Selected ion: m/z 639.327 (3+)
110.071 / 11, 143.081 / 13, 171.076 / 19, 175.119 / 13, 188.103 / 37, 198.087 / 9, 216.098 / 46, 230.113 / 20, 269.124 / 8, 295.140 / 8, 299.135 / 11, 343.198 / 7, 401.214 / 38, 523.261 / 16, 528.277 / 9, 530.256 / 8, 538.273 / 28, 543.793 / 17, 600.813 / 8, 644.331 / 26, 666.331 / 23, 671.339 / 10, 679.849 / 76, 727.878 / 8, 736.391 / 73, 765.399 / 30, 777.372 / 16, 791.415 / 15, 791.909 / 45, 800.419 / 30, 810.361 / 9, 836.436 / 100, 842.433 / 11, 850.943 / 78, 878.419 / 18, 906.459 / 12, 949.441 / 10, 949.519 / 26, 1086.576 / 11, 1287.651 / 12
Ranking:
* NTTQLASNHIAVQHPER 99%
PTMs: none
Molecular formula: C80H130N28O27
Bonds covered: 14 of 16
Assigned peaks: 110.071 imm H, 175.119 y(1), 188.103 a(2), 198.087 b(2)-H2O, 216.098 b(2), 230.113 internal TQ, 299.135 b(3)-H2O, 343.198 internal TQL, 401.214 y(3), 538.273 y(4), 543.793 y(9) 2+, 600.813 y(10) 2+, 644.331 y(11) 2+, 666.331 y(5), 671.339 y(12)-NH3 2+, 679.849 y(12) 2+, 727.878 y(13)-NH3 2+, 736.391 y(13) 2+, 765.399 y(6), 791.415 y(14)-H2O 2+, 791.909 y(14)-NH3 2+, 800.419 y(14) 2+, 836.436 y(7), 842.433 y(15)-NH3 2+, 850.943 y(15) 2+, 949.441 b(9)-H2O, 949.519 y(8), 1086.576 y(9), 1287.651 y(11)

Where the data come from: The sample was sourced from Prevotella intermedia ATCC 25611 = DSM 20706. Experimental condition: strain: ATCC 25611. The protein sample was treated with trypsin for digestion. The instrument in this experiment was Orbitrap Fusion Lumos.